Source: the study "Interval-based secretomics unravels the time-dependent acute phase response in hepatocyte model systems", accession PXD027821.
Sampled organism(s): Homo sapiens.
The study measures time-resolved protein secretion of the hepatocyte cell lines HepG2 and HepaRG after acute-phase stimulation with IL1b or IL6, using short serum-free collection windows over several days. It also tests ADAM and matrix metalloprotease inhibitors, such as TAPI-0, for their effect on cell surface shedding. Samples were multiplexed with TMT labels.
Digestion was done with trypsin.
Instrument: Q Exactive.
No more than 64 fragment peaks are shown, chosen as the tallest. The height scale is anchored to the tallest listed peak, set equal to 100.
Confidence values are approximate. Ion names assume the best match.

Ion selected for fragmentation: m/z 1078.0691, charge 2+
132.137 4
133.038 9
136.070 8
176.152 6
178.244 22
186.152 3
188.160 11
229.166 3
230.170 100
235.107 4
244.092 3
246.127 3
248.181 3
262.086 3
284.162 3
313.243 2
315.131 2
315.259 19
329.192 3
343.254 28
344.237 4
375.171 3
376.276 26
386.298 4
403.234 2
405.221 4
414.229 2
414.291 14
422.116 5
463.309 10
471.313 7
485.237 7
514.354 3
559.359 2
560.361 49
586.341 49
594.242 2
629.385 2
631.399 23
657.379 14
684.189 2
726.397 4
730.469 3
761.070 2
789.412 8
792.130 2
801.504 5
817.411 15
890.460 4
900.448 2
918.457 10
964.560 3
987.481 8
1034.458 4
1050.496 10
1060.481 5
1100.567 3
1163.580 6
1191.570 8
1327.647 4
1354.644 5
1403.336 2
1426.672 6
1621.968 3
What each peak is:
376.276: y1
463.309: y2
560.361: y3
631.399: y4
730.469: y5
801.504: y6
964.560: y7
343.254: b1
414.291: b2
471.313: b3
586.341: b4
657.379: b5
817.411: b6
918.457: b7
1191.570: b9
1354.644: b10
900.448: b7-H2O
1060.481: b8-H2O
315.259: a1
386.298: a2
629.385: a5
789.412: a6
890.460: a7
1163.580: a9
235.107: int(YA)
244.092: int(AGD)
262.086: int(C[Carbamidomethyl]T)
315.131: int(AGDA)
375.171: int(TC[Carbamidomethyl]L)
422.116: int(C[Carbamidomethyl]TC[Carbamidomethyl])
230.170: cleaved tag
ID: [TMT6plex]-LAGDAC[Carbamidomethyl]TC[Carbamidomethyl]LYAVAPSK[TMT6plex], 0.99
Modified residues: a TMT 6/10/11-plex tag on the N-terminus, carbamidomethylation on C6, carbamidomethylation on C8 and a TMT 6/10/11-plex tag on K16; Calculated monoisotopic mass: 2154.1219 Da; Mass error: +0.8 ppm; Intensity explained: 74%; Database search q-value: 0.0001; Protein match: Superkiller complex protein 3 (SKIC3, Q6PGP7); Species: Homo sapiens; Observed mass: 2154.124 Da; Order not shown by the fragments: C8-L9